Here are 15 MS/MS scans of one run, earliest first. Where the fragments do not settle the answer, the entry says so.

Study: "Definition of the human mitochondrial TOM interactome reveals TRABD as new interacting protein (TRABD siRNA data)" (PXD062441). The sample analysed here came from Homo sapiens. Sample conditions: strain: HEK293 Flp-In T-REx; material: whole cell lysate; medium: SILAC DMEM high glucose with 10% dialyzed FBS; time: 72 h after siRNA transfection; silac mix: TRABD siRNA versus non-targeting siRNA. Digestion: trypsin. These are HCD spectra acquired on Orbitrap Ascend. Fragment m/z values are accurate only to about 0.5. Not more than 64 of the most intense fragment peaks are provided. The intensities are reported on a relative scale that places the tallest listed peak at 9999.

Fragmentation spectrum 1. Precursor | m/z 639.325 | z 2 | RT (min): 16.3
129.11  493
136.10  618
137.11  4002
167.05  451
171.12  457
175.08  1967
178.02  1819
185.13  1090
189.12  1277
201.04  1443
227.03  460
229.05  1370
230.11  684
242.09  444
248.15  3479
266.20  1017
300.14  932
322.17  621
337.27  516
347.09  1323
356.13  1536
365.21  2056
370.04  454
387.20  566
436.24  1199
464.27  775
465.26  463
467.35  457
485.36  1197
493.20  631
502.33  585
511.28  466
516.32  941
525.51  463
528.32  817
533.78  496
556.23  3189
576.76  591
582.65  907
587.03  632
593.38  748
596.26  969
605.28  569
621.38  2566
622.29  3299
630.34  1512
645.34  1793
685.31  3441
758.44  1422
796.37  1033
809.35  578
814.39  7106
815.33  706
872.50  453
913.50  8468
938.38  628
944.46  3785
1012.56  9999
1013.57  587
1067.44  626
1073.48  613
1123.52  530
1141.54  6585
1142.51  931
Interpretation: K[Label:13C(6)15N(2)]EVVEEAENGR[Label:13C(6)15N(4)]
Reliability: confident, 99%
Not ruled out: none in contention
Modified residues: a heavy SILAC label on K1 and a heavy SILAC label on R11
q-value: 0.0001
Neutral mass: 1276.635 Da
Marked peaks: {"167.05": "y1-18", "185.13": "y1", "242.09": "y2", "248.15": "b2-18", "266.20": "b2", "337.27": "a3", "347.09": "b3-18", "356.13": "y3", "365.21": "b3", "436.24": "a4", "464.27": "b4", "485.36": "y4", "556.23": "y5", "593.38": "b5", "630.34": "p-18^2+", "685.31": "y6", "796.37": "y7-18", "814.39": "y7", "815.33": "y7 isotope", "913.50": "y8", "1012.56": "y9", "1013.57": "y9 isotope", "1123.52": "y10-18", "1141.54": "y10", "1142.51": "y10 isotope"}

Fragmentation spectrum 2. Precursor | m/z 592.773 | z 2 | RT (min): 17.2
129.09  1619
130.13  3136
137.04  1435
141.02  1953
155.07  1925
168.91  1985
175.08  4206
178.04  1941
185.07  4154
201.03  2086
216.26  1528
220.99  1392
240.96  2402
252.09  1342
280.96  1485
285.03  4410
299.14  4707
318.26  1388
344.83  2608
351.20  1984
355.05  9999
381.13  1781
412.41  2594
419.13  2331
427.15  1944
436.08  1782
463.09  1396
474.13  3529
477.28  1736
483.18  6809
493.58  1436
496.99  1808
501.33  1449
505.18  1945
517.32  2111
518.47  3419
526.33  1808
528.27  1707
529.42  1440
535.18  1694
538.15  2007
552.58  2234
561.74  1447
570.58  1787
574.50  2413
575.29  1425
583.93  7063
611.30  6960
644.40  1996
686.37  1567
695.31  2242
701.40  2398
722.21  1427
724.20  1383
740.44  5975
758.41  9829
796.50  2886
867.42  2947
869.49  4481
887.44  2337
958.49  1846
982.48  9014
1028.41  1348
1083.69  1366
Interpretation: EGEEEQAINR[Label:13C(6)15N(4)]
Reliability: confident, 99%
Not ruled out: none in contention
Modified residues: a heavy SILAC label on R10
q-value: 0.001
Neutral mass: 1183.531 Da
Marked peaks: {"185.07": "y1", "299.14": "y2", "412.41": "y3", "427.15": "b4-18", "483.18": "y4", "528.27": "y9^2+", "583.93": "p-18^2+", "611.30": "y5", "740.44": "y6", "869.49": "y7", "982.48": "b9-18"}

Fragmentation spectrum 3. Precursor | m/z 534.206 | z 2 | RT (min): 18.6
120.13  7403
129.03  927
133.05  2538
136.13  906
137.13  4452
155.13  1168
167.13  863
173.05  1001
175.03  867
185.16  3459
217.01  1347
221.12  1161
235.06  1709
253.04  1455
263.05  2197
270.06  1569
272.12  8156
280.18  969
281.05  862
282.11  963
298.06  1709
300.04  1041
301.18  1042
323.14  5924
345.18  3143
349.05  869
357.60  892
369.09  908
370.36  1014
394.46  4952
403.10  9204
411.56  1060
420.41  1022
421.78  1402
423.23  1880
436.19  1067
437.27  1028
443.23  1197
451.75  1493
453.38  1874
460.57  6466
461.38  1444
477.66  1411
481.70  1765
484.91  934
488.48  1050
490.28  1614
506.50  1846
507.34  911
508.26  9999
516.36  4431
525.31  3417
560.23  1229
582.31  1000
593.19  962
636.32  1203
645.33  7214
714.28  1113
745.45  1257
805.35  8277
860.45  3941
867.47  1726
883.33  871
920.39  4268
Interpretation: FDC[Carbamidomethyl]HYC[Carbamidomethyl]R[Label:13C(6)15N(4)]
Reliability: confident, 99%
Not ruled out: none in contention
Modified residues: carbamidomethylation on C3, carbamidomethylation on C6 and a heavy SILAC label on R7
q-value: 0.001
Neutral mass: 1066.397 Da
Marked peaks: {"136.13": "immonium Y", "167.13": "y1-18", "185.16": "y1", "235.06": "a2", "263.05": "b2", "323.14": "y4^2+", "345.18": "y2", "403.10": "y5^2+", "423.23": "b3", "460.57": "y6^2+", "490.28": "y3-18", "508.26": "y3", "525.31": "p-18^2+", "560.23": "b4", "645.33": "y4", "805.35": "y5", "883.33": "b6", "920.39": "y6"}

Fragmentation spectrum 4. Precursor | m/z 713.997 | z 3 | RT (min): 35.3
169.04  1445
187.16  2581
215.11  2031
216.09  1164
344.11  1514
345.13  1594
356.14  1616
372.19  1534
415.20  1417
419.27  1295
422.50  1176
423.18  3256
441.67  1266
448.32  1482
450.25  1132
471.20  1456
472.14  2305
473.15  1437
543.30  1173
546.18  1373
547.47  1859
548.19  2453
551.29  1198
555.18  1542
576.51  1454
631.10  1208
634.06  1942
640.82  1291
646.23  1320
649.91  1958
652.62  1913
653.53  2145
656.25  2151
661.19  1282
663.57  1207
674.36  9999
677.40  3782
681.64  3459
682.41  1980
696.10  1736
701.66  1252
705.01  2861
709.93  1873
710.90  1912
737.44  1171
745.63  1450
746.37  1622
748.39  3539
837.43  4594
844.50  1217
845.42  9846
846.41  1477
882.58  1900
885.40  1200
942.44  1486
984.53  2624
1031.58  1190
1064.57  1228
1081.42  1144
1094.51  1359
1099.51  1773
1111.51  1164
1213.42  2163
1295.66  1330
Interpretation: VDQALHTQTDADPAEEYAR[Label:13C(6)15N(4)]
Reliability: probable, 90%
Not ruled out: none in contention
Modified residues: a heavy SILAC label on R19
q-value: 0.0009
Neutral mass: 2138.969 Da
Marked peaks: {"187.16": "a2", "215.11": "b2", "419.27": "y3", "423.18": "y7^2+", "548.19": "y4", "555.18": "b10^2+", "677.40": "y5", "737.44": "a7", "748.39": "y6", "845.42": "y7", "846.41": "y7 isotope", "942.44": "y8-18", "1031.58": "y9", "1295.66": "b12"}

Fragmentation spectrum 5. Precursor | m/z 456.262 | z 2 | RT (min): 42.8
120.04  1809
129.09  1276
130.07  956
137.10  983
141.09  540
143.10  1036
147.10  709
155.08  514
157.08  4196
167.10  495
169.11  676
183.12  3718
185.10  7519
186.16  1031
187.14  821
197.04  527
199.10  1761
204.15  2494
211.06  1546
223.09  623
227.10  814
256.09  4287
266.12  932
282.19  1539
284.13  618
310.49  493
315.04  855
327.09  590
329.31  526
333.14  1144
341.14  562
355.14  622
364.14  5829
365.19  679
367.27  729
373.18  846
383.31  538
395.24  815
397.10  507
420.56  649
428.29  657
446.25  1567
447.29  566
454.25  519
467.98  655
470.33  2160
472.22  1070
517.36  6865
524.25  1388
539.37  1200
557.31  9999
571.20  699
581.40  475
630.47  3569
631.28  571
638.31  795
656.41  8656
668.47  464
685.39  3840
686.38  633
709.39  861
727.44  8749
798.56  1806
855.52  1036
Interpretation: LAAVDVSAR[Label:13C(6)15N(4)]
Reliability: confident, 99%
Not ruled out: none in contention
Modified residues: a heavy SILAC label on R9
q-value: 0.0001
Neutral mass: 910.509 Da
Marked peaks: {"157.08": "a2", "185.10": "y1 or b2", "256.09": "y2 or b3", "364.14": "y7^2+", "470.33": "b5", "539.37": "y5-18", "557.31": "y5", "656.41": "y6", "709.39": "b8-18 or y7-18", "727.44": "y7", "798.56": "y8"}

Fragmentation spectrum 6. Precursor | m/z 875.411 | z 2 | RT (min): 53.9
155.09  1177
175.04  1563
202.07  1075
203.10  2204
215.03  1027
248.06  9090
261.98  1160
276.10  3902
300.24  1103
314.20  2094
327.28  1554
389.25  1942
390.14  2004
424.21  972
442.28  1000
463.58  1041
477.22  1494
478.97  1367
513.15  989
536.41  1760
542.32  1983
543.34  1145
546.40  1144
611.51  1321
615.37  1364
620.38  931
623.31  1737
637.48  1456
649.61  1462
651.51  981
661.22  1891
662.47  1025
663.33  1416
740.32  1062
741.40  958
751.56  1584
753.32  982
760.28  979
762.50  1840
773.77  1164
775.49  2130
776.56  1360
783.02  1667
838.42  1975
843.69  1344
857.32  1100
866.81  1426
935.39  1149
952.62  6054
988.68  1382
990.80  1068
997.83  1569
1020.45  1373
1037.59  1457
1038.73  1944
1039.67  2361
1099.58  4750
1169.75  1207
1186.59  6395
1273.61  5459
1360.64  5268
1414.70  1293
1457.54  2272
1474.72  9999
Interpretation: [Carbamidomethyl]-AFNSSSFNSNTFLTR
Reliability: likely, 70%
Not ruled out: none in contention
Neutral mass: 1748.807 Da
Marked peaks: {"175.04": "y1", "248.06": "a2", "276.10": "b2 or y2", "389.25": "y3", "390.14": "b3", "477.22": "b4", "536.41": "y4", "620.38": "y5-17", "623.31": "a6", "637.48": "y5 or y11^2+", "751.56": "y6", "838.42": "y7", "952.62": "y8", "1099.58": "y9", "1186.59": "y10", "1273.61": "y11", "1360.64": "y12", "1474.72": "y13"}

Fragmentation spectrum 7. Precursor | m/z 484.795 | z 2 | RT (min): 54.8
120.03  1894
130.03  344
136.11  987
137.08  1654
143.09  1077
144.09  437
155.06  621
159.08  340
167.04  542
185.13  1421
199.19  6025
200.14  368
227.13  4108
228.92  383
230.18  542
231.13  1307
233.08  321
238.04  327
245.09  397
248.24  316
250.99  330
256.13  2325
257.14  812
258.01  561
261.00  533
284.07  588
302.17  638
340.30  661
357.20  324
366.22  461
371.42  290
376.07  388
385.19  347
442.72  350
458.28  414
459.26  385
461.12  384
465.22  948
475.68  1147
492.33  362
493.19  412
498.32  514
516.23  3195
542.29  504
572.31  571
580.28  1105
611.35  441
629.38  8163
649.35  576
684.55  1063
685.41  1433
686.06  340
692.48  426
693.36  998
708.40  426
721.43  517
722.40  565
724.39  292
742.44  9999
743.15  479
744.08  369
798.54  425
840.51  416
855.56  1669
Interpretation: LLILMEAR[Label:13C(6)15N(4)]
Reliability: confident, 99%
Not ruled out: none in contention
Modified residues: a heavy SILAC label on R8
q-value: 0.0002
Neutral mass: 967.575 Da
Marked peaks: {"185.13": "y1", "199.19": "a2", "227.13": "b2", "256.13": "y2", "340.30": "b3", "385.19": "y3", "475.68": "p-18^2+", "498.32": "y4-18", "516.23": "y4", "611.35": "y5-18", "629.38": "y5", "685.41": "a6", "724.39": "y6-18", "742.44": "y6", "855.56": "y7"}

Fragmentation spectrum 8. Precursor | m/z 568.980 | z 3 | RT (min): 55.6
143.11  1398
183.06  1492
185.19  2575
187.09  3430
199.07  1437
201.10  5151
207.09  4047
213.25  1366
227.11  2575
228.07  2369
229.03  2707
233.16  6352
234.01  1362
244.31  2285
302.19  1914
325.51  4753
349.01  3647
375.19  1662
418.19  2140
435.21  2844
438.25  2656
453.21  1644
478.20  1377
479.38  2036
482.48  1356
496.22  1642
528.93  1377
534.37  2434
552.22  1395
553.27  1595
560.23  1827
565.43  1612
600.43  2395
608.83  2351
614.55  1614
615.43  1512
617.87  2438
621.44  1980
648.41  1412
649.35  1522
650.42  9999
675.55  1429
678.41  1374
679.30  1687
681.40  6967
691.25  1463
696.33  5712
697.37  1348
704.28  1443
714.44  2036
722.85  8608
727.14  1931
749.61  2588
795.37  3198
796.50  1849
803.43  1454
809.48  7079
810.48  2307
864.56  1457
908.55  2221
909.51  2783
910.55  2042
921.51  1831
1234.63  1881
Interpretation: LFPLNQQDVPDK[Label:13C(6)15N(2)]FK[Label:13C(6)15N(2)]
Reliability: confident, 99%
Not ruled out: none in contention
Modified residues: a heavy SILAC label on K12 and a heavy SILAC label on K14
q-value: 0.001
Neutral mass: 1703.918 Da
Marked peaks: {"233.16": "a2", "302.19": "y2", "438.25": "y3", "482.48": "y12^3+", "553.27": "y4", "617.87": "y10^2+", "650.42": "y5", "696.33": "b6-17", "697.37": "b6-17 isotope", "722.85": "y12^2+", "749.61": "y6", "864.56": "y7", "1234.63": "y10"}

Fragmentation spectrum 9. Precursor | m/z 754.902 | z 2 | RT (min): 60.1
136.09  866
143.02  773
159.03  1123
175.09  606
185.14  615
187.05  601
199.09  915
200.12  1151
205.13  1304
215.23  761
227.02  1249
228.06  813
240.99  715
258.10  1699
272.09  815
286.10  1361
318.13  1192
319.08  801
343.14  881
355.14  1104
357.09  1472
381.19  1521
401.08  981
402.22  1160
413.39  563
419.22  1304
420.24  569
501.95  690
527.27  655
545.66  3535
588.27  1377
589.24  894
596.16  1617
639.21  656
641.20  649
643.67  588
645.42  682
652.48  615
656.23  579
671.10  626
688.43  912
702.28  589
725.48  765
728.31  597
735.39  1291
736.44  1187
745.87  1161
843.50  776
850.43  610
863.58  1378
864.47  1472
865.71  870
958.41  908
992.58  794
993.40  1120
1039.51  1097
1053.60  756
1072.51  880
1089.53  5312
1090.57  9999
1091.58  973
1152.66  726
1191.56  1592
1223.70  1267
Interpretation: WVAIQSVSAWPEK[Label:13C(6)15N(2)]
Reliability: possible, 45%
Not ruled out: none in contention
Neutral mass: 1507.789 Da
Marked peaks: {"258.10": "a2", "286.10": "b2", "357.09": "b3", "381.19": "y3", "725.48": "y6", "745.87": "p-18^2+", "843.50": "a8", "1039.51": "y9", "1152.66": "y10", "1223.70": "y11"}

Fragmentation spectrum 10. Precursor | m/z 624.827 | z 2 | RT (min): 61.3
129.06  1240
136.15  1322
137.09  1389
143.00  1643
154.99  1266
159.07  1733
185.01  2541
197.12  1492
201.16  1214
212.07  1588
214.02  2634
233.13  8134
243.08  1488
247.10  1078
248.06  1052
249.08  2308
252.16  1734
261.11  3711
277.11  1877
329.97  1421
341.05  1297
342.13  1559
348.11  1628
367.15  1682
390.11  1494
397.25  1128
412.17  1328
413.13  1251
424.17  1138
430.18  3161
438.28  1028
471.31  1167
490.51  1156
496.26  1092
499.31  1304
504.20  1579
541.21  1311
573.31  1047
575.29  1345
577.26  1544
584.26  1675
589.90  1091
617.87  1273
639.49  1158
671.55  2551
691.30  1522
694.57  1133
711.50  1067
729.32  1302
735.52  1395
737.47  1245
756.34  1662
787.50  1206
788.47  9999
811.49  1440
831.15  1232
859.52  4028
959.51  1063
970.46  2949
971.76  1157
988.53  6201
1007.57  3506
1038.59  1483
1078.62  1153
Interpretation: LFEAPNFFQK[Label:13C(6)15N(2)]
Reliability: confident, 99%
Not ruled out: none in contention
Modified residues: a heavy SILAC label on K10
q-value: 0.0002
Neutral mass: 1247.639 Da
Marked peaks: {"137.09": "y1-18", "154.99": "y1", "233.13": "a2", "243.08": "b2-18", "261.11": "b2", "390.11": "b3", "412.17": "y3-18", "430.18": "y3", "577.26": "y4", "691.30": "y5", "788.47": "y6", "859.52": "y7", "970.46": "y8-18", "988.53": "y8"}

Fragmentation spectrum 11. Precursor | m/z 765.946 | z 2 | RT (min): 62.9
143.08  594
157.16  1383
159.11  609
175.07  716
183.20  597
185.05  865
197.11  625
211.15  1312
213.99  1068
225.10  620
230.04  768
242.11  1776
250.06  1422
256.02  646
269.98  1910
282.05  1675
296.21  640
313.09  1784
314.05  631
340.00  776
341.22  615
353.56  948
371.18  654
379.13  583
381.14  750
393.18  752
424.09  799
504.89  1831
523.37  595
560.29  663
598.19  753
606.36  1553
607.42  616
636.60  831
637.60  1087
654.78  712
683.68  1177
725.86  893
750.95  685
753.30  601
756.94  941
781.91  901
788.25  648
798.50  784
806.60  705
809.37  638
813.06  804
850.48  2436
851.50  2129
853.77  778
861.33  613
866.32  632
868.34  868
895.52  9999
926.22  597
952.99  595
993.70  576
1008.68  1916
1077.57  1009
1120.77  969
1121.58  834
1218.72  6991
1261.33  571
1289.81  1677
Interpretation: QLAPLLPSLAPSSAR[Label:13C(6)15N(4)]
Reliability: confident, 99%
Not ruled out: none in contention
Modified residues: a heavy SILAC label on R15
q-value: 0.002
Neutral mass: 1529.877 Da
Marked peaks: {"185.05": "y1", "213.99": "a2", "225.10": "b2-17", "242.11": "b2", "256.02": "y2", "296.21": "b3-17", "313.09": "b3", "393.18": "b4-17", "504.89": "y10^2+", "523.37": "b5", "598.19": "y6", "636.60": "b6 or y13-18^2+", "756.94": "p-18^2+", "798.50": "y8", "895.52": "y9", "1008.68": "y10", "1218.72": "y12", "1289.81": "y13"}

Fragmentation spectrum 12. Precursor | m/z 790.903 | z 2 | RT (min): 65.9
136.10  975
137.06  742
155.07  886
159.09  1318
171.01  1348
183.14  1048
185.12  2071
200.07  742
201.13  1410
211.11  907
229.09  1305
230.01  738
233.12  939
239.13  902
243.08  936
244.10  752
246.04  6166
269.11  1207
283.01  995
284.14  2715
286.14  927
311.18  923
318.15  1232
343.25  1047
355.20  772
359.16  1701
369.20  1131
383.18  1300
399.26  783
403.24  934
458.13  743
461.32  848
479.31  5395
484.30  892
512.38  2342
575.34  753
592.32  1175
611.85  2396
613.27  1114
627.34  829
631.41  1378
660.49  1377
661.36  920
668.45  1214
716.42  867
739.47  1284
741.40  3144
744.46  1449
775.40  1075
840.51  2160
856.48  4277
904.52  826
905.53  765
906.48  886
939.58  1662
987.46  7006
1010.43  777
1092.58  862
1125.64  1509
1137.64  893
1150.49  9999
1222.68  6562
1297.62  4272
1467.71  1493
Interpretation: IGLFYMDNDLITR[Label:13C(6)15N(4)]
Reliability: confident, 99%
Not ruled out: none in contention
Modified residues: a heavy SILAC label on R13
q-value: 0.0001
Neutral mass: 1579.791 Da
Marked peaks: {"136.10": "immonium Y", "171.01": "b2", "185.12": "y1", "269.11": "y2-17", "284.14": "b3", "286.14": "y2", "399.26": "y3", "403.24": "a4", "512.38": "y4", "627.34": "y5", "741.40": "y6", "840.51": "b7", "856.48": "y7", "987.46": "y8", "1150.49": "y9", "1297.62": "y10", "1467.71": "y12"}

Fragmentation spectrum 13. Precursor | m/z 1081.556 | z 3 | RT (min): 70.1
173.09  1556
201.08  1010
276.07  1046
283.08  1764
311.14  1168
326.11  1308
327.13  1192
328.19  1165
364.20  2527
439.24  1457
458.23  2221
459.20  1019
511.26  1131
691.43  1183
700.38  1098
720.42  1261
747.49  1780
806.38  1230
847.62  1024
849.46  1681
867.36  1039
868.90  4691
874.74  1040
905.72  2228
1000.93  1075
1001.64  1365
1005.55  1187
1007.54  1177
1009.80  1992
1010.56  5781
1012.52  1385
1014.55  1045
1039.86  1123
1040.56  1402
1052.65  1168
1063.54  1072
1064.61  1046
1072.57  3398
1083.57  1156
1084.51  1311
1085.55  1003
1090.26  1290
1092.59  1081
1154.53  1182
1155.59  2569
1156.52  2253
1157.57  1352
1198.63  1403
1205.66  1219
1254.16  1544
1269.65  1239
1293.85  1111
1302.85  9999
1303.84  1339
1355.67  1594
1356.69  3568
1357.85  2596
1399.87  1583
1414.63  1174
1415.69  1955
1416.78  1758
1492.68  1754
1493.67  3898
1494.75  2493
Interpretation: SIYFQPPSFYVSAQDLPHIENGGVAVLTGK[Label:13C(6)15N(2)]
Reliability: likely, 80%
Not ruled out: none in contention
Neutral mass: 3241.646 Da
Marked peaks: {"173.09": "a2", "201.08": "b2", "364.20": "b3", "511.26": "b4", "868.90": "y25^3+", "1007.54": "y20^2+", "1039.86": "b18^2+", "1052.65": "y11", "1205.66": "y23^2+", "1254.16": "y24^2+", "1293.85": "y25-18^2+", "1302.85": "y13", "1303.84": "y13 isotope", "1399.87": "y14"}

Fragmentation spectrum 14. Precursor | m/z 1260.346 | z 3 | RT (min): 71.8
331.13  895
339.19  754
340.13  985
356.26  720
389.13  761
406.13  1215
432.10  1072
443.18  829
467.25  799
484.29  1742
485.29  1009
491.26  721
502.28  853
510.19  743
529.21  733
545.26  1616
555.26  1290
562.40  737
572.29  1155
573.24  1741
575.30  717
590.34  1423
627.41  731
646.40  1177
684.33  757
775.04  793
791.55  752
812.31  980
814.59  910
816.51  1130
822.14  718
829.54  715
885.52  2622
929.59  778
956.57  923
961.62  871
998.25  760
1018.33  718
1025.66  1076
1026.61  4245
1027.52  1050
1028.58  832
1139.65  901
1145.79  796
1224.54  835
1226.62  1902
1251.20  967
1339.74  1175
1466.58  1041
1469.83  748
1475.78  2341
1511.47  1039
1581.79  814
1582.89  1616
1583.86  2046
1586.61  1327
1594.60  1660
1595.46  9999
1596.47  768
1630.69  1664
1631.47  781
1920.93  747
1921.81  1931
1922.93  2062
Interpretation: NSFGLAPAAPLQVHAPLSPNQTVEISLPLSTVGSVMK[Label:13C(6)15N(2)]
Reliability: probable, 90%
Not ruled out: none in contention
Modified residues: a heavy SILAC label on K37
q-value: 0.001
Neutral mass: 3778.016 Da
Marked peaks: {"331.13": "b3-18", "389.13": "b4-17", "406.13": "b4", "491.26": "a5", "502.28": "b5-17", "529.21": "y5", "562.40": "a6", "572.29": "b6-18", "573.24": "b6-17", "590.34": "b6", "812.31": "b9-17", "816.51": "y8", "829.54": "b9", "929.59": "y9", "1026.61": "y10", "1027.52": "y10 isotope", "1139.65": "y11", "1226.62": "y12", "1339.74": "y13", "1475.78": "y28^2+", "1511.47": "y29^2+", "1586.61": "y31-18^2+", "1595.46": "y31^2+"}

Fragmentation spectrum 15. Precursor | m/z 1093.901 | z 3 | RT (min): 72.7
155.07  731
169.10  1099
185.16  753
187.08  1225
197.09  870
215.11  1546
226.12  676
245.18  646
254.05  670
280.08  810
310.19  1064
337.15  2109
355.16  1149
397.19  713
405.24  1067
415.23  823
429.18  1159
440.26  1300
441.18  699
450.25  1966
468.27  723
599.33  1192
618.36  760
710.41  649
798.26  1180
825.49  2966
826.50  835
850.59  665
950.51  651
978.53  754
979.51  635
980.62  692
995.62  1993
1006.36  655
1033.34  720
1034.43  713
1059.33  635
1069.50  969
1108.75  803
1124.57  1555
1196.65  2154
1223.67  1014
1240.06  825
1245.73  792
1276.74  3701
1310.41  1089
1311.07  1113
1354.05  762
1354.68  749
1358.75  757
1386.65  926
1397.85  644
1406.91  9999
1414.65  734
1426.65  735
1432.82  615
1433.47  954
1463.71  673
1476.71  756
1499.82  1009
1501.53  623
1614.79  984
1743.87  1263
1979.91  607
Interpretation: GPVTIPYPLFQSHVEDLYVEGLPEGIPFR[Label:13C(6)15N(4)]
Reliability: confident, 99%
Not ruled out: none in contention
Modified residues: a heavy SILAC label on R29
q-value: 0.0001
Neutral mass: 3278.681 Da
Marked peaks: {"155.07": "b2", "185.16": "y1", "215.11": "y3^2+", "226.12": "a3", "254.05": "b3", "337.15": "b4-18", "355.16": "b4", "429.18": "y3", "440.26": "a5", "450.25": "b5-18", "468.27": "b5", "599.33": "y5", "825.49": "y7 or b8", "978.53": "y9-17", "995.62": "y9", "1124.57": "y10", "1196.65": "b11-17", "1223.67": "y11", "1276.74": "y22^2+ or b23^2+", "1386.65": "y12", "1397.85": "y24-18^2+", "1406.91": "y24^2+", "1463.71": "y25^2+", "1499.82": "y13", "1614.79": "y14", "1743.87": "y15", "1979.91": "y17"}